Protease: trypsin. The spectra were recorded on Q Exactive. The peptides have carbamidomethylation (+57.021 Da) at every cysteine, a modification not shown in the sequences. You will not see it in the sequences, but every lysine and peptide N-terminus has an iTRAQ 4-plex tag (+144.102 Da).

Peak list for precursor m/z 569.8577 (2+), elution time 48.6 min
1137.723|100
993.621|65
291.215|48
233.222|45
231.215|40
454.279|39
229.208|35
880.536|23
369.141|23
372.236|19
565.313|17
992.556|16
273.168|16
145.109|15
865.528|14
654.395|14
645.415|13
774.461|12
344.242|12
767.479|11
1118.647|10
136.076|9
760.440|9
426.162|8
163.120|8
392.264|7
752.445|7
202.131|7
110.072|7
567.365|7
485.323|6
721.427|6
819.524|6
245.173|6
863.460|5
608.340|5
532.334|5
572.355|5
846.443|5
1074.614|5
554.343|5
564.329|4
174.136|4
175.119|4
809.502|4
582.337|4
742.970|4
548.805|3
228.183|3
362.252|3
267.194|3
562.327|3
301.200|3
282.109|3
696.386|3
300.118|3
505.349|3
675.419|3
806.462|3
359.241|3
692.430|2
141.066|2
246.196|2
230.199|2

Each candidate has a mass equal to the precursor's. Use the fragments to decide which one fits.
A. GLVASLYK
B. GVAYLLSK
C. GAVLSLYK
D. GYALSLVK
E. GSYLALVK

Candidate C.

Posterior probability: 99%
Peak labels:
* 291.22 = y1
* 454.28 = y2
* 372.24 = b3
* 273.17 = b2
* 145.11 = cleaved tag
* 654.40 = y4
* 344.24 = a3
* 767.48 = y5
* 136.08 = Y immonium
* 202.13 = b1
* 567.37 = y3
* 485.32 = b4
* 245.17 = a2
* 572.36 = b5
* 554.34 = b5-H2O
* 174.14 = a1